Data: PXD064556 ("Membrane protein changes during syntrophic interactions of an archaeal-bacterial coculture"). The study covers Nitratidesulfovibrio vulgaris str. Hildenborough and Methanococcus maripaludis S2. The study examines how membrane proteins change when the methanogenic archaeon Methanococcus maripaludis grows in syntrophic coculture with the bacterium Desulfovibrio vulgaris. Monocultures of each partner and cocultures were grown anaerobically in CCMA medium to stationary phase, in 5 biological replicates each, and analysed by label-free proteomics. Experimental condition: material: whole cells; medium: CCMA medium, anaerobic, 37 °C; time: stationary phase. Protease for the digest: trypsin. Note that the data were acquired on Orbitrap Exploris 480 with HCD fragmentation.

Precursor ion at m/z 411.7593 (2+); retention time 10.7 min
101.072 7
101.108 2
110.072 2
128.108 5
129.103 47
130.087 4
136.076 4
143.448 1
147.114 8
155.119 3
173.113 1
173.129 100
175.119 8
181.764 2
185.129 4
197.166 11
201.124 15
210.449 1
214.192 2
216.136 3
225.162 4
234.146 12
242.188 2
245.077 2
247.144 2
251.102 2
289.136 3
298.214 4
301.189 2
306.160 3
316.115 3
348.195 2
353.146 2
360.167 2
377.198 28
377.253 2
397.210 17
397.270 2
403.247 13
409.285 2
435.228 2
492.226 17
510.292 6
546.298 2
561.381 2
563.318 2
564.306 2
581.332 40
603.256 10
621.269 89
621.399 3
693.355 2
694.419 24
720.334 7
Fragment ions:
147.114 y1 +K
234.146 y2 +S
397.210 y3 +Y
510.292 y4 +I
581.332 y5 +A
694.419 y6 +I
242.188 b2 +KI
129.103 y1-H2O
130.087 y1-NH3
216.136 y2-H2O
563.318 y5-H2O
564.306 y5-NH3
225.162 b2-NH3
409.285 b4-NH3
101.108 a1
214.192 a2
403.247 p-NH3++
298.214 internal IAI
348.195 internal AIY
435.228 internal AIYS
136.076 immonium Y
Putative IDs:
1. KIAIYSK - 99%
Modified residues: none
Calculated mass: 821.5011 Da
Backbone bonds with an ion: 6 of 6
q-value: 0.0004
Organism: Methanococcus maripaludis
Likely interfering peptide: TVEDAMR (2+), giving y1 175.119, b2 201.124, y2 306.160, y3 377.198, y4 492.226, y5 621.269, y6 720.334